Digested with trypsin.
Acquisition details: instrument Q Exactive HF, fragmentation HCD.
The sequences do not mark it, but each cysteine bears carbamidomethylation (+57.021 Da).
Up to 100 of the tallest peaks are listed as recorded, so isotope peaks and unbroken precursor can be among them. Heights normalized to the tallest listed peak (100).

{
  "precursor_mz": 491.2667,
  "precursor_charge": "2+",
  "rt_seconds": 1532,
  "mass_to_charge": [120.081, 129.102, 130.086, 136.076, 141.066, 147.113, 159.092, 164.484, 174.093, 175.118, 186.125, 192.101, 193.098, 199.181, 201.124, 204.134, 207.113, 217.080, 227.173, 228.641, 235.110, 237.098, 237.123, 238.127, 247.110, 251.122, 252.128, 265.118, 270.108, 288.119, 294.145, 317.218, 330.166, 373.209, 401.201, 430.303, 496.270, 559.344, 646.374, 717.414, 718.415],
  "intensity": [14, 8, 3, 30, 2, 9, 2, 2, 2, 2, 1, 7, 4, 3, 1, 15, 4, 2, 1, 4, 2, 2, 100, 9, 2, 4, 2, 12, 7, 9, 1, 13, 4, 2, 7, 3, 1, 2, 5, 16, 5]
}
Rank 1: TYASEILGK
P(correct): 99%
Calculated mass: 980.5179 Da; Precursor mass error: +1.0 ppm; Intensity explained: 82%; Bonds covered: 7 of 8; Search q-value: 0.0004; Residues whose order the peaks leave open: T1-Y2
Assigned peaks:
129.10 y1-18
130.09 y1-17
136.08 imm(Y)
147.11 y1
186.13 y2-18
204.13 y2
207.11 internal YA-28
217.08 internal SE
235.11 internal YA
237.12 a2
238.13 a2 isotope
247.11 b2-18
265.12 b2
270.11 internal ASE-18
288.12 internal ASE
317.22 y3
330.17 internal SEI
401.20 internal ASEI
430.30 y4
559.34 y5
646.37 y6
717.41 y7
718.42 y7 isotope